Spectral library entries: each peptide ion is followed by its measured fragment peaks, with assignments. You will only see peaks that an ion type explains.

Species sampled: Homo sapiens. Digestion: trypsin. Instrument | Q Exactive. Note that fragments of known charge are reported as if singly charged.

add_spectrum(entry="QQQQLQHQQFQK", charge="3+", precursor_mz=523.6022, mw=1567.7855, peak_list=[(815.419, 18.3, "y6"), (736.368, 22.8, "b6-H2O"), (648.327, 74.7, "y10-NH3^2+"), (584.300, 21.5, "y9-NH3^2+"), (565.275, 19.6, "b9-H2O^2+"), (528.775, 22.8, "y8^2+"), (501.247, 28.8, "b8-H2O^2+"), (495.235, 19.5, "b4-H2O"), (422.241, 23.9, "y3"), (408.211, 24.8, "y6^2+"), (368.156, 31.7, "b3-NH3"), (275.172, 14.3, "y2"), (258.145, 16.5, "y2-NH3"), (257.122, 16.4, "b2"), (242.151, 17.3, "internal QL"), (240.097, 100.0, "b2-NH3"), (239.113, 23.6, "b2-H2O"), (147.112, 54.9, "y1")])
Estimated confidence: almost certain

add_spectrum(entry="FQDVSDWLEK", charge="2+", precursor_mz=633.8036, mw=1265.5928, peak_list=[(1102.507, 18.0, "y9-NH3"), (1101.512, 15.4, "y9-H2O"), (991.468, 100.0, "b8"), (876.438, 20.8, "y7"), (777.372, 28.9, "y6"), (575.319, 12.2, "y4"), (502.232, 4.1, "internal SDWL"), (417.160, 3.1, "internal DVSD"), (391.160, 22.5, "b3"), (389.239, 10.6, "y3"), (389.145, 5.5, "internal SDW"), (374.135, 3.3, "b3-NH3"), (276.158, 5.7, "y2"), (276.129, 19.6, "b2"), (259.107, 5.6, "b2-NH3"), (258.144, 4.5, "y2-H2O"), (248.137, 3.4, "a2"), (244.092, 3.5, "internal QD"), (215.103, 2.8, "internal DV"), (187.107, 2.5, "internal VS"), (159.091, 5.2, "imm(W)"), (147.112, 3.8, "y1")])
Estimated confidence: almost certain

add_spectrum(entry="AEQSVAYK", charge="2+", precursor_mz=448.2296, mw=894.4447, peak_list=[(695.375, 89.6, "y6"), (678.350, 90.7, "y6-NH3"), (677.352, 40.0, "y6-H2O"), (567.316, 43.6, "y5"), (381.213, 77.3, "y3"), (310.176, 35.5, "y2"), (201.087, 36.8, "b2"), (173.092, 100.0, "a2"), (147.113, 41.9, "y1")])
Estimated confidence: almost certain

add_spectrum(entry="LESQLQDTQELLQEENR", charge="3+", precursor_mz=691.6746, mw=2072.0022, peak_list=[(1172.546, 28.3, "b10"), (1030.519, 23.4, "y8"), (901.471, 26.4, "y7"), (814.396, 9.5, "b7"), (788.387, 100.0, "y6"), (675.304, 80.0, "y5"), (658.275, 15.6, "y5-NH3"), (657.295, 8.9, "y5-H2O"), (571.303, 12.1, "b5"), (547.244, 36.7, "y4"), (458.224, 13.9, "b4"), (418.202, 12.1, "y3"), (330.164, 28.8, "b3"), (289.160, 15.9, "y2"), (243.132, 21.8, "b2"), (215.138, 14.7, "a2")])
Estimated confidence: almost certain

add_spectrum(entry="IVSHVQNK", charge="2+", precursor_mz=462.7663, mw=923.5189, peak_list=[(811.442, 8.7, "y7"), (712.376, 100.0, "y6"), (625.339, 7.6, "y5"), (488.285, 10.8, "y4"), (406.226, 8.8, "y7^2+"), (389.216, 6.8, "y3"), (324.169, 11.0, "internal VSH"), (313.175, 5.5, "y5^2+"), (261.155, 4.2, "y2"), (225.099, 9.8, "internal SH"), (213.161, 5.8, "b2"), (185.165, 41.8, "a2"), (147.114, 3.6, "y1")])
Estimated confidence: almost certain